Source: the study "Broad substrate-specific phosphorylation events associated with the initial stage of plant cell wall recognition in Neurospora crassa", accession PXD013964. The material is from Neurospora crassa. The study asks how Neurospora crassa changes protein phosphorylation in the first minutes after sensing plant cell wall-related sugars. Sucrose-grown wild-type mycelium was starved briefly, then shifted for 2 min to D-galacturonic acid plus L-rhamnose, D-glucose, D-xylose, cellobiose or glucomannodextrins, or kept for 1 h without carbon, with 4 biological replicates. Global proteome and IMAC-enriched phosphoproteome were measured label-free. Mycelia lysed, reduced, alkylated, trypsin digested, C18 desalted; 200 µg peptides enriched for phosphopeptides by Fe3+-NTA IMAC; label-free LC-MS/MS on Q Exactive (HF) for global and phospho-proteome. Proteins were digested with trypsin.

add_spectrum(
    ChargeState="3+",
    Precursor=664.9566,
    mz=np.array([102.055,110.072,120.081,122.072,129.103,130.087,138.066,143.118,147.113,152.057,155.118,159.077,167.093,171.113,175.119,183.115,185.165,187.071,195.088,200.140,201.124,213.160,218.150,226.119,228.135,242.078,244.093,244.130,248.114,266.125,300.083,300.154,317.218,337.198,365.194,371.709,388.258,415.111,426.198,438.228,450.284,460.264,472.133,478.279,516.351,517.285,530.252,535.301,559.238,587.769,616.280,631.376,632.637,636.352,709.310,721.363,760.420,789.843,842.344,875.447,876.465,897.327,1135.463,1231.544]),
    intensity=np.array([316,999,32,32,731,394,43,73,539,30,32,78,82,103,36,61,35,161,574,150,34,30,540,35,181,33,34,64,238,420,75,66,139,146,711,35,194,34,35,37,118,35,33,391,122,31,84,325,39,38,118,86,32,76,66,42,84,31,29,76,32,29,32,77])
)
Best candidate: HGAVLGEGDS[Phospho]DDEDKAVAK
Confidence in the match: almost certain, 99%
Molecular formula: C78H126N23O36P
Calculated monoisotopic mass: 1991.8473 Da
Precursor error: +0.3 ppm
Matched intensity: 92%
Bond coverage: 14 of 18
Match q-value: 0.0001
Taxon: Neurospora crassa
Observed mass: 1991.848 Da
Order not fixed by the main ion series: H1-G2, E7-G8, D9-D11
Ion assignments: y1 = 147.113 | y2 = 218.150 | y3 = 317.218 | y4 = 388.258 | y5 = 516.351 | y6 = 631.376 | y7 = 760.420 | y8 = 875.447 | y8(2+) = 438.228 | b2 = 195.088 | b3 = 266.125 | b4 = 365.194 | b5 = 478.279 | b6 = 535.301 | b8 = 721.363 | y1-H2O = 129.103 | y1-NH3 = 130.087 | y2-H2O = 200.140 | y2-NH3 = 201.124 | y7-H2O(2+) = 371.709 | y10-H3PO4(2+) = 530.252 | y11-H3PO4(2+) = 587.769 | y12-H3PO4 = 1231.544 | y12-H3PO4(2+) = 616.280 | y14-H3PO4(2+) = 709.310 | b3-H2O = 248.114 | b5-H2O = 460.264 | b6-H2O = 517.285 | b12-H3PO4 = 1135.463 | b16-H3PO4(2+) = 789.843 | a2 = 167.093 | a4 = 337.198 | a5 = 450.284 | AV-CO internal = 143.118 | GE-CO internal = 159.077 | AV internal = 171.113 | VL-CO internal = 185.165 | GE internal = 187.071 | VL internal = 213.160 | GAV internal = 228.135 | GEG internal = 244.093 | DK internal = 244.130 | LGE internal = 300.154 | immonium E = 102.055 | immonium H = 110.072